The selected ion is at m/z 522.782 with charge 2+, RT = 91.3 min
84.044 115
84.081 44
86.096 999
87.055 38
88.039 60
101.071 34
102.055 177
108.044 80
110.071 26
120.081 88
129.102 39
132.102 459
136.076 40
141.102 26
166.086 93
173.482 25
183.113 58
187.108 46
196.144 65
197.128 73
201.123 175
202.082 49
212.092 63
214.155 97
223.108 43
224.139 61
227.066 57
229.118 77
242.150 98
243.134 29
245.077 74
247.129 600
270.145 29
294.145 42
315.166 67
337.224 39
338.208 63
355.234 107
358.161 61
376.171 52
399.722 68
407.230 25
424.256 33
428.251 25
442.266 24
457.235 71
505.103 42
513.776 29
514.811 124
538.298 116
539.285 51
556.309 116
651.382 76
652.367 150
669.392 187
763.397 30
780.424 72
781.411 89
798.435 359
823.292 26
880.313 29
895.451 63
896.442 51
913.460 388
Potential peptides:
1. QLLSNLEDL, probability 0.50
2. QLLSNLEDI, probability 0.50
Mass alone cannot separate the I and L versions.
Annotation, assuming the first:
| m/z | ion |
|---|---|
| 132.102 | y1 |
| 247.129 | y2 |
| 376.171 | y3 |
| 242.150 | b2 |
| 355.234 | b3 |
| 442.266 | b4 |
| 556.309 | b5 |
| 669.392 | b6 |
| 798.435 | b7 |
| 913.460 | b8 |
| 229.118 | y2-H2O |
| 358.161 | y3-H2O |
| 224.139 | b2-H2O |
| 337.224 | b3-H2O |
| 338.208 | b3-NH3 |
| 424.256 | b4-H2O |
| 538.298 | b5-H2O |
| 539.285 | b5-NH3 |
| 651.382 | b6-H2O |
| 652.367 | b6-NH3 |
| 780.424 | b7-H2O |
| 781.411 | b7-NH3 |
| 895.451 | b8-H2O |
| 896.442 | b8-NH3 |
| 101.071 | a1 |
| 214.155 | a2 |
| 513.776 | prec-H2O^2+ |
| 183.113 | int. LS-H2O |
| 201.123 | int. LS |
| 202.082 | int. SN |
| 227.066 | int. ED-H2O |
| 243.134 | int. LE |
| 245.077 | int. ED |
| 315.166 | int. LSN |
| 428.251 | int. LLSN |
| 84.044 | imm E-H2O |
| 86.096 | imm L/I |
| 87.055 | imm N |
| 88.039 | imm D |
| 102.055 | imm E |

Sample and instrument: The biological source of the sample is Homo sapiens. Recorded for this sample: run type: fraction series; strain: SK-N-MC expressing HLA-A*02:01; material: cells; health: Ewing sarcoma; treatment: interferon gamma; dose: 100 IU/mL; time: 24 h; extract: HLA class I peptides (bb7.2 immunoprecipitation); fraction: 8. The peptides under study were measured in the absence of a protease digestion step. These are HCD spectra acquired on Orbitrap Fusion.